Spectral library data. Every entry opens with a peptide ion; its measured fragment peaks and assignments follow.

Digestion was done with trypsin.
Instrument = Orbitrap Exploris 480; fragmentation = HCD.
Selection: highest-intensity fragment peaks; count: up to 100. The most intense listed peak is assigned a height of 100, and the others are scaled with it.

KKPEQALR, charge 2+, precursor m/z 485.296
129.10 (31%) | 175.12 (4%) "y1" | 199.11 (1%) "int(PE-28)" | 222.16 (4%) | 227.10 (2%) "int(PE)" | 239.19 (1%) "b2-18" | 240.17 (3%) "b2-17" | 257.20 (7%) "b2"
355.16 (1%) "int(PEQ)" | 357.20 (11%) "y6^2+" | 421.25 (7%) "y7^2+" | 426.20 (2%) "int(PEQA)" | 487.30 (7%) "y4" | 616.34 (4%) "y5" | 696.37 (3%) "y6-17" | 713.39 (100%) "y6"
841.49 (5%) "y7"
Certainty: 0.99

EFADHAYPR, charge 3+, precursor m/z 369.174
110.07 (87%) "H immonium" | 112.09 (3%) "R-17 immonium" | 113.07 (2%) | 115.09 (3%) | 120.08 (100%) "F immonium" | 129.10 (31%) | 130.09 (8%) | 136.08 (14%) "Y immonium"
138.07 (4%) | 140.07 (7%) | 141.07 (5%) | 141.10 (3%) | 143.12 (2%) | 147.11 (8%) | 156.08 (4%) | 157.06 (2%)
158.09 (3%) "y1-17" | 159.08 (3%) "int(AD-28)" | 166.06 (2%) | 173.13 (2%) | 175.12 (24%) "y1" | 181.11 (4%) "int(HA-28)" | 183.11 (5%) | 185.09 (6%)
185.16 (2%) | 186.09 (10%) | 187.07 (2%) "int(AD)" | 187.14 (10%) | 191.12 (3%) | 195.08 (3%) | 204.13 (9%) | 207.11 (3%) "int(AY-28)"
209.10 (7%) "int(HA)" | 209.14 (5%) | 215.14 (4%) | 223.14 (2%) | 223.16 (16%) | 225.10 (5%) "int(DH-28)" | 231.11 (66%) | 232.14 (2%)
235.08 (2%) | 235.11 (3%) "int(AY)" | 236.07 (4%) | 237.14 (5%) | 249.12 (8%) "a2" | 251.15 (7%) | 253.09 (15%) "int(DH)" | 254.16 (2%) "y2-18"
255.15 (8%) "y2-17" | 256.17 (7%) | 256.81 (2%) | 259.11 (4%) "b2-18" | 270.18 (3%) | 272.17 (24%) "y2" | 279.16 (3%) | 288.20 (2%)
306.12 (9%) | 315.17 (5%) | 322.17 (59%) "y5^2+" | 324.13 (18%) "int(ADH)" | 324.23 (3%) | 332.21 (2%) | 333.18 (2%) | 335.70 (6%)
341.26 (2%) | 350.27 (3%) | 361.22 (2%) | 362.16 (4%) | 375.23 (2%) | 375.69 (7%) | 377.16 (2%) | 379.68 (23%) "y6^2+"
384.67 (2%) | 384.72 (4%) | 385.22 (4%) | 395.17 (7%) "int(ADHA)" | 397.68 (2%) | 398.71 (3%) | 406.20 (15%) "y7-18^2+" | 411.24 (5%)
415.20 (42%) "y7^2+" | 432.24 (2%) | 435.24 (30%) "y3" | 463.24 (5%) | 488.32 (24%) | 488.74 (5%) "y8^2+" | 499.30 (3%) | 506.27 (70%) "y4"
516.26 (2%) | 530.23 (2%) | 531.33 (2%) | 557.30 (15%) | 582.23 (3%) "b5-18" | 601.40 (14%) | 643.33 (10%) "y5" | 659.36 (3%)
670.39 (2%) | 676.41 (3%) | 756.36 (3%) | 758.36 (5%) "y6"
Certainty: 0.99